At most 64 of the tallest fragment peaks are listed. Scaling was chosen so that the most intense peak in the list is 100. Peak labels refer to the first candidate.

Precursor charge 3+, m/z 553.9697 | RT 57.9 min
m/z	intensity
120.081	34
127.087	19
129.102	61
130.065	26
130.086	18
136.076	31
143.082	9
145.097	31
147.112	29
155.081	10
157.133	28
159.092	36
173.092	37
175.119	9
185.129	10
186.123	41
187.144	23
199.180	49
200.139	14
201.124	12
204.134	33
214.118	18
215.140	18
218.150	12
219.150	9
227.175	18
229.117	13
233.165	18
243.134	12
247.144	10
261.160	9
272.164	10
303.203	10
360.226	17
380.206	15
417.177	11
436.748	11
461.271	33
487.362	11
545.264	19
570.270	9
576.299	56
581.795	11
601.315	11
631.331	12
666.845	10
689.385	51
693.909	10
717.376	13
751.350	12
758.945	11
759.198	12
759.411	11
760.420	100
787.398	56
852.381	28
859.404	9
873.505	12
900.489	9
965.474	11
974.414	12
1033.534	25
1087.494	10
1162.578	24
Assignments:
y1 +K: 147.112
y2 +G: 204.134
y3 +V: 303.203
y4 +G: 360.226
y5 +T: 461.271
y6 +D: 576.299
y7 +L: 689.385
y8 +A: 760.420
y9 +I: 873.505
b2 +LE: 243.134
b5 +KTE: 601.315
b6 +W: 787.398
b7 +I: 900.489
y1-H2O: 129.102
y1-NH3: 130.086
y2-H2O: 186.123
a2: 215.140
internal GVG: 214.118
internal TEW: 417.177
immonium W: 159.092
Rank 1: LEKTEWIALDTGVGK (prob. 99%)
Elemental formula: C75H122N18O24
Error: -0.4 ppm
Matched intensity: 47%
Cleavages seen: 11 of 14
Organism: Dicentrarchus labrax

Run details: The biological source of the sample is Dicentrarchus labrax. Recorded for this sample: material: blood serum. Proteins were subjected to digestion with trypsin. The instrument used was Orbitrap Exploris 480.